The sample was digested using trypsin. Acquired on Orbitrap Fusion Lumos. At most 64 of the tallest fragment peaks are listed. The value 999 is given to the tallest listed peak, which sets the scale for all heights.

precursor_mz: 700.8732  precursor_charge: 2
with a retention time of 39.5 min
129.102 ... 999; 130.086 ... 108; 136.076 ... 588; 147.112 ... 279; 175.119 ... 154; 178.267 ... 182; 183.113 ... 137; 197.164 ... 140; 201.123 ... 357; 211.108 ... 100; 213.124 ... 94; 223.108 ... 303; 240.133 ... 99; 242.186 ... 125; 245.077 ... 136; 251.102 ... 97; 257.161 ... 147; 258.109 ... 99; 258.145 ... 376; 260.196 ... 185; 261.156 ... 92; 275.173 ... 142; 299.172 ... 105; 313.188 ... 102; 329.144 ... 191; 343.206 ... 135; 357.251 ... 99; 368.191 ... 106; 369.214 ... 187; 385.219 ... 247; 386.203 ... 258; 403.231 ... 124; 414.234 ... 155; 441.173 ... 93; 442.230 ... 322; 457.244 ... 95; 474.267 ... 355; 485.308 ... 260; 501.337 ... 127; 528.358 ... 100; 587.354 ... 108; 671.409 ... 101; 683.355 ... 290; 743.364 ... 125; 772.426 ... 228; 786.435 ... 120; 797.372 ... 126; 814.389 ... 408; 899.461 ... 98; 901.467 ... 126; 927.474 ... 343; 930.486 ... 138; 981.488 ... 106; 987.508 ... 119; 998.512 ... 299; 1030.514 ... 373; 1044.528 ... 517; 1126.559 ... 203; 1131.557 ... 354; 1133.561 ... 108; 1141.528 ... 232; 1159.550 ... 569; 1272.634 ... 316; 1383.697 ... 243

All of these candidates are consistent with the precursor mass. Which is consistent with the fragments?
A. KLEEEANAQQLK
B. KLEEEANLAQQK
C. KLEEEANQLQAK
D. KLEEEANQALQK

B, peptide KLEEEANLAQQK.

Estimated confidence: 99%
Interpreted peaks: 147.112 y1; 275.173 y2; 403.231 y3; 474.267 y4; 587.354 y5; 772.426 y7; 901.467 y8; 1030.514 y9; 1159.550 y10; 1272.634 y11; 242.186 b2; 814.389 b7; 927.474 b8; 998.512 b9; 1126.559 b10; 129.102 y1-H2O; 130.086 y1-NH3; 257.161 y2-H2O; 258.145 y2-NH3; 385.219 y3-H2O; 386.203 y3-NH3; 457.244 y4-NH3; 442.230 y8-H2O²⁺; 1141.528 y10-H2O; 797.372 b7-NH3; 981.488 b9-NH3; 299.172 internal ANL; 313.188 internal LAQ